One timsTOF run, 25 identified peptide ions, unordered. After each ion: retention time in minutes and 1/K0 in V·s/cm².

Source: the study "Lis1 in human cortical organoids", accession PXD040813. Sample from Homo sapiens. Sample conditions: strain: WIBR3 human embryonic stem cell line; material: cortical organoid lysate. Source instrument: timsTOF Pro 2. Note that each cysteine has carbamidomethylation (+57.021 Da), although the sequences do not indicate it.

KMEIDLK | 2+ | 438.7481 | 19.6 min | 0.778
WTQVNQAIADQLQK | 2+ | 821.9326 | 49.3 min | 1.026
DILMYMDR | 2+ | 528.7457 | 54.9 min | 0.830
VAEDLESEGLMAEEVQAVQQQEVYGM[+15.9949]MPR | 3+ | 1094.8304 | 75.6 min | 1.030
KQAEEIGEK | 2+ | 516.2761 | 2.2 min | 0.797
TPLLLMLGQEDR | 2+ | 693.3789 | 66.0 min | 0.980
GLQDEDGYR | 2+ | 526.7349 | 15.2 min | 0.803
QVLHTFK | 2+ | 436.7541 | 10.8 min | 0.802
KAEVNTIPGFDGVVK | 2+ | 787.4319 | 45.3 min | 1.002
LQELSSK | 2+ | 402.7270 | 8.2 min | 0.736
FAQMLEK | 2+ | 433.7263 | 23.0 min | 0.746
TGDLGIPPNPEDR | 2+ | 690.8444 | 38.4 min | 0.923
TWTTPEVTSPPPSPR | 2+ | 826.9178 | 42.6 min | 1.006
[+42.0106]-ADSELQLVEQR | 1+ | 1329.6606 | 56.0 min | 1.544
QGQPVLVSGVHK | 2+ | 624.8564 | 17.0 min | 0.890
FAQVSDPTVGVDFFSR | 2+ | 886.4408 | 66.6 min | 1.062
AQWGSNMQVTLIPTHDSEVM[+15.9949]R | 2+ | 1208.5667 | 54.3 min | 1.213
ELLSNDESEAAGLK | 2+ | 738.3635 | 38.6 min | 0.965
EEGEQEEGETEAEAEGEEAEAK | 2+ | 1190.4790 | 28.6 min | 1.139
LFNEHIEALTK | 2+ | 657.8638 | 41.0 min | 0.942
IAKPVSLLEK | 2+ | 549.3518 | 28.8 min | 0.875
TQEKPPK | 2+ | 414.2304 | 8.1 min | 0.728
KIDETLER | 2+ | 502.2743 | 10.5 min | 0.809
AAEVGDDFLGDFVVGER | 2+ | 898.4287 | 72.3 min | 1.068
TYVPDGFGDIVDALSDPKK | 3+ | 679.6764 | 73.1 min | 0.884